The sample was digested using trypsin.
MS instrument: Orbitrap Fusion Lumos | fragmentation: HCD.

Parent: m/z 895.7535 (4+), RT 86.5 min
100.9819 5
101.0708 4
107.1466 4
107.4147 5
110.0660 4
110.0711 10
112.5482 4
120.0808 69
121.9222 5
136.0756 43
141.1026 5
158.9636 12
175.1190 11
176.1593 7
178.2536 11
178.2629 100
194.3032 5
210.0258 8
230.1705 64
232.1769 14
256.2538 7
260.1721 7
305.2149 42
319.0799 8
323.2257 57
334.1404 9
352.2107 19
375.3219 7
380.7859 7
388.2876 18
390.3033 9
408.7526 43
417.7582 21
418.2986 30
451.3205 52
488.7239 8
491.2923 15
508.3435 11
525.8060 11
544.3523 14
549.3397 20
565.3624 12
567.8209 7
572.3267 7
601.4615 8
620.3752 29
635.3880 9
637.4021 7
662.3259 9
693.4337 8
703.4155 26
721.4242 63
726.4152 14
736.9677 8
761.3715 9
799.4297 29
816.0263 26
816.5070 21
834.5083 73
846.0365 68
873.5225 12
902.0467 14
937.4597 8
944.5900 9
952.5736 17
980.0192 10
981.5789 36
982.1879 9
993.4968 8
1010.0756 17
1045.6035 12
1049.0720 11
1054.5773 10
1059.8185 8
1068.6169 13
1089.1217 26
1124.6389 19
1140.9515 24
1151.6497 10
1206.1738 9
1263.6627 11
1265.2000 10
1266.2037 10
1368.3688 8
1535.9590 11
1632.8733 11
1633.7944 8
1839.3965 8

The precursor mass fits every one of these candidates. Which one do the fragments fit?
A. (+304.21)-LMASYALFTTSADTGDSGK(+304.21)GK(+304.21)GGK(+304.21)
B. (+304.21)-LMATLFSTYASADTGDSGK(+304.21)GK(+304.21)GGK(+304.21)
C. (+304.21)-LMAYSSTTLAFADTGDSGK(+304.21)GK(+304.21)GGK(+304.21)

B, that is, (+304.21)-LMATLFSTYASADTGDSGK(+304.21)GK(+304.21)GGK(+304.21). Count the b and y ions that match: 18 for A, 22 for B and 15 for C.

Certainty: 0.99
Fragment assignments:
| m/z | ion |
|---|---|
| 120.0808 | immonium F |
| 136.0756 | immonium Y |
| 305.2149 | whole tag |
| 390.3033 | a1 |
| 418.2986 | b1 |
| 451.3205 | y1 |
| 508.3435 | y2 |
| 544.3523 | y8+++ |
| 549.3397 | b2 |
| 565.3624 | y3 |
| 620.3752 | b3 |
| 635.3880 | y11+++ |
| 693.4337 | a4 |
| 703.4155 | b4-H2O |
| 721.4242 | b4 |
| 726.4152 | y14+++ |
| 816.0263 | y8++ |
| 816.5070 | b5-H2O |
| 834.5083 | b5 |
| 902.0467 | y10++ |
| 952.5736 | y11++ |
| 981.5789 | b6 |
| 1010.0756 | y12++ |
| 1045.6035 | y13++ |
| 1068.6169 | b7 |
| 1089.1217 | y14++ |
| 1124.6389 | y15++ |
| 1151.6497 | b8-H2O |
| 1206.1738 | y16++ |
| 1263.6627 | b19++ |